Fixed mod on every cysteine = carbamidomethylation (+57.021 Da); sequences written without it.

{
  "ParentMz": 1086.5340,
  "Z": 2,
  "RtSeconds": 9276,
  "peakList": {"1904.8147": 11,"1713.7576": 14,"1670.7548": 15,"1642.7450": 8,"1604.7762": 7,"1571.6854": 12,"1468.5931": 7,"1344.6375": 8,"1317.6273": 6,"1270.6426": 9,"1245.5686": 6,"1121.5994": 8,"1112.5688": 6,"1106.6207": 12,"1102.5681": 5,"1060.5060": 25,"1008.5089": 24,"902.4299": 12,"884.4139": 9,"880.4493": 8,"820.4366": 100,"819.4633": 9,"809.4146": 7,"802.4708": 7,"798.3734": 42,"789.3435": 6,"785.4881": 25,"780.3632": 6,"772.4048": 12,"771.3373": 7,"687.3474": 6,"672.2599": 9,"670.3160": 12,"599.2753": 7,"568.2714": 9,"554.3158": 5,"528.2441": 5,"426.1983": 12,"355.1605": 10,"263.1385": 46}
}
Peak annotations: y2 (263.1385), y11 (1060.5060), b9 (902.4299), b9-H2O (884.4139), b7-H2O (672.2599), y13 (1270.6426), b8-H2O (771.3373), b11 (1112.5688), b8 (789.3435), int(PSAGSQ) (528.2441)
Top hit: EAGMDVSVLPIPSAGSQAAQPF, 60%; else something else, 40%

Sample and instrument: The sample analysed here came from Schaalia odontolytica. The study asks how association with the ultrasmall epibiont Saccharibacteria (TM7) changes its host bacterium Schaalia odontolytica XH001 and its ability to induce periodontal inflammation. Cell wall proteomes of XH001 cultures with and without the TM7 epibiont (5 biological replicates each) were compared by nanoLC-MS/MS. The sample: material: cell wall; medium: brain heart infusion (BHI) broth; time: 24 h growth; extract: mutanolysin-released cell wall proteins. Proteins were cut into peptides with trypsin. The mass spectrometer used for acquisition was Orbitrap Fusion.